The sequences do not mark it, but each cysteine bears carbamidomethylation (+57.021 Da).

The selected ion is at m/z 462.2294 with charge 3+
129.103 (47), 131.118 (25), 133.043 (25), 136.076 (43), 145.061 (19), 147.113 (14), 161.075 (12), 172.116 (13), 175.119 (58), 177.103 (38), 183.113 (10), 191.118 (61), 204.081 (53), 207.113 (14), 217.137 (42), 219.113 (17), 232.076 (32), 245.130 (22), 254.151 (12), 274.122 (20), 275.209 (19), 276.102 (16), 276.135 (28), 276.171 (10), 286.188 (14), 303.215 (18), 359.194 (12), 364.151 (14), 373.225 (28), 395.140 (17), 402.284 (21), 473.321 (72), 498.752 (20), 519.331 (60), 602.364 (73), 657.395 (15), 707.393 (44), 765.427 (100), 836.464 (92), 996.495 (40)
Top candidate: SGMLCAYEAVKR (confidence 99%)
Mods: only the fixed ones | Chemical formula: C58H97N17O18S2 | Calculated monoisotopic mass: 1383.6639 Da | Precursor error: +1.8 ppm | Bond coverage: 10 of 11 | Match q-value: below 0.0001 | Protein match: L-erythro-3,5-diaminohexanoate dehydrogenase (kdd, Q8RHX3) | Order not shown by the fragments: S1-G2
Fragment assignments:
133.043: immonium C(cam)
136.076: immonium Y
145.061: b2
175.119: y1
204.081: int. CA-CO
232.076: int. CA
274.122: int. LC
276.102: b3
286.188: y2-NH3
303.215: y2
364.151: int. AYE
395.140: int. CAY
402.284: y3
473.321: y4
498.752: y8++
602.364: y5
765.427: y6
836.464: y7
996.495: y8

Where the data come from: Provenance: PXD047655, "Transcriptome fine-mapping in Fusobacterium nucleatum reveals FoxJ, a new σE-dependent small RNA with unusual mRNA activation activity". Derived from Fusobacterium nucleatum subsp. nucleatum ATCC 23726. Experimental condition: strain: ATCC 23726; material: cells; genome: NZ_CP028109.1. Proteins were subjected to digestion with trypsin. Note that the data were acquired on Orbitrap Fusion with HCD fragmentation.